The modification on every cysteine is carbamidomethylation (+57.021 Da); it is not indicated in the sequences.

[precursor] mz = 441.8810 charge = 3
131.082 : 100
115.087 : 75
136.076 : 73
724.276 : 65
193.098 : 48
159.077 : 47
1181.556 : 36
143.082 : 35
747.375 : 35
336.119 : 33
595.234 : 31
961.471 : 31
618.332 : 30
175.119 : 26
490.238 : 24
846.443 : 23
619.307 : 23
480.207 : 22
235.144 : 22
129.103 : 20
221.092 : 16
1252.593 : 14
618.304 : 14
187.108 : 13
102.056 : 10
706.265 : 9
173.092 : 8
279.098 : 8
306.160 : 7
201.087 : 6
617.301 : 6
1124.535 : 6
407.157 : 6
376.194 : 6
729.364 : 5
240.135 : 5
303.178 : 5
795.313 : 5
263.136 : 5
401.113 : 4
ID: AAGYDVEKNNSR
How sure: 99%
Modifications: none | Bonds covered: 10 of 11 | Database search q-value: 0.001 | Measured neutral mass: 1322.621 Da | Residues whose order the peaks leave open: N10-S11
Assigned peaks:
* 175.119 = y1
* 376.194 = y3
* 490.238 = y4
* 618.332 = y5
* 747.375 = y6
* 846.443 = y7
* 961.471 = y8
* 1124.535 = y9
* 1181.556 = y10
* 1252.593 = y11
* 143.082 = b2
* 729.364 = y6-H2O
* 115.087 = a2
* 193.098 = int GY-CO
* 221.092 = int GY
* 279.098 = int YD
* 336.119 = int GYD
* 407.157 = int AGYD
* 102.056 = Imm-E
* 136.076 = Imm-Y

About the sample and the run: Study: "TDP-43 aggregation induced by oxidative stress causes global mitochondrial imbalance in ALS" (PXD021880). Species: Mus musculus. Protease used: trypsin. Spectra from Q Exactive HF. Note that fragments of known charge are reported as if singly charged.